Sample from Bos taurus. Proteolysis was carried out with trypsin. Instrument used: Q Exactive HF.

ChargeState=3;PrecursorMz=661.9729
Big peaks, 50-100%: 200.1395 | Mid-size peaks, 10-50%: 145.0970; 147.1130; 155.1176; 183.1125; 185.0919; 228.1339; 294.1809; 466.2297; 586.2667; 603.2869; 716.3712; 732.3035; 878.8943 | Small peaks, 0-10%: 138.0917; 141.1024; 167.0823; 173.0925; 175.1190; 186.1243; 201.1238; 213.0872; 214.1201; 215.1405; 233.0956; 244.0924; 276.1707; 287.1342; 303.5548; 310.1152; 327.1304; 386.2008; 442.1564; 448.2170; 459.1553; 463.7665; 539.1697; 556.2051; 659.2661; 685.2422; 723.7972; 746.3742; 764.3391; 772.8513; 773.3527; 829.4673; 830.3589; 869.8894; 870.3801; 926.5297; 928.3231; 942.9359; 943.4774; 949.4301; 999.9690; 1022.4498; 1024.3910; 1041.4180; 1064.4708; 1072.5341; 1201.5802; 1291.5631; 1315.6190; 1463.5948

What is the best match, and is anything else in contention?
NLPDNDNEENLIHGDFK [99%]

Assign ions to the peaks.
y1+	147.11
internal PD-CO	185.09
a2+	200.14
internal PD	213.09
b2+	228.13
internal NE	244.09
y2-H2O+	276.17
y2+	294.18
internal HGD	310.12
internal PDN	327.13
internal PDND	442.16
y4-H2O+	448.22
y4+	466.23
y5-NH3+	586.27
y5+	603.29
internal PDNDNE	685.24
y6+	716.37
y13-NH3++	764.34
y13++	772.85
y13++ isotope	773.35
y7+	829.47
y14++	830.36
y15-H2O++	869.89
y15-NH3++	870.38
y15++	878.89
b9-NH3+	1024.39
b9+	1041.42
y9+	1072.53
y10+	1201.58
y11+	1315.62

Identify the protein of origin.
Acyl-CoA dehydrogenase family member 11 (ACAD11, Q0P5G8), residues 208 to 224.

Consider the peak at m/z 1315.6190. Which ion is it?
The peak at m/z 1315.6190 is assigned to y11+, which represents the last 11 residues (NEENLIHGDFK), charge 1+.